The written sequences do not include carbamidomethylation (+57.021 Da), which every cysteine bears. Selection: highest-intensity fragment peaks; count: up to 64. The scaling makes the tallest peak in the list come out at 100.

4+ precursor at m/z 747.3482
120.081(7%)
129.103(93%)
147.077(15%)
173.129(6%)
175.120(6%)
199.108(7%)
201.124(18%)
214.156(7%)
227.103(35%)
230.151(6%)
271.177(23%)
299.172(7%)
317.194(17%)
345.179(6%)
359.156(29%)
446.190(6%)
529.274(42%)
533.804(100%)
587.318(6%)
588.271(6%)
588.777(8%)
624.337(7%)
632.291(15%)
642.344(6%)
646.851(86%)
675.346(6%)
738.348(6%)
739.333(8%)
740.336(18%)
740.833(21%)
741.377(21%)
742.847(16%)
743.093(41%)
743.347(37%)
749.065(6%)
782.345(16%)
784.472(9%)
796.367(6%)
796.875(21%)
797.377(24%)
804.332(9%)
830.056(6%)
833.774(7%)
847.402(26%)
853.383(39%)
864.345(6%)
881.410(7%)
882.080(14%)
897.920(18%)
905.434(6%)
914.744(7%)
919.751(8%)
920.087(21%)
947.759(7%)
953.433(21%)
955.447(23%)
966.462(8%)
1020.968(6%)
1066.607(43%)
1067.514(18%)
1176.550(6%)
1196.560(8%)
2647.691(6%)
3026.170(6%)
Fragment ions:
- 175.120: y1 +R
- 317.194: y3 +AA
- 529.274: y5 +PD
- 804.332: y7 +CD
- 1176.550: y10 +PFK
- 588.777: y10^2
- 632.291: y11^2 +S
- 740.336: y13^2 +SE
- 796.875: y14^2 +L
- 847.402: y15^2 +T
- 897.920: y16^2 +T
- 881.410: y24^3
- 919.751: y25^3 +N[Deamidated]
- 953.433: y26^3 +T
- 230.151: b2 +KT
- 345.179: b3 +N[Deamidated]
- 587.318: b6 +GKG
- 588.271: b11-17^2
- 742.847: precursor-18^4
- 743.093: precursor-17^4
- 120.081: imm F
- 740.833: y13^2 M+1
- 743.347: precursor-17^4 M+1
- 797.377: y14^2 M+1
- 920.087: y25^3 M+1
Peptide call: KTN[Deamidated]GKGISCMNTTLSESPFKCDPDAAR
Conf.: fairly high, 90%
Runners-up: KTNGKGISCMN[Deamidated]TTLSESPFKCDPDAAR, very low, 5%
PTMs: deamidation on N3 | Matched intensity: 36% | Bond coverage: 14 of 26 | From protein: Inorganic pyrophosphatase (PPA1, Q15181) | Protein positions: 234-260 | Organism: Homo sapiens

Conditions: Derived from Homo sapiens. Sample conditions: strain: K562; material: cytoplasmic fraction; extract: total protein; method: nanoLC-MS/MS Q Exactive Plus, data-dependent; fraction: unfractionated. Proteolysis was carried out with trypsin. Ion dissociation was performed by HCD.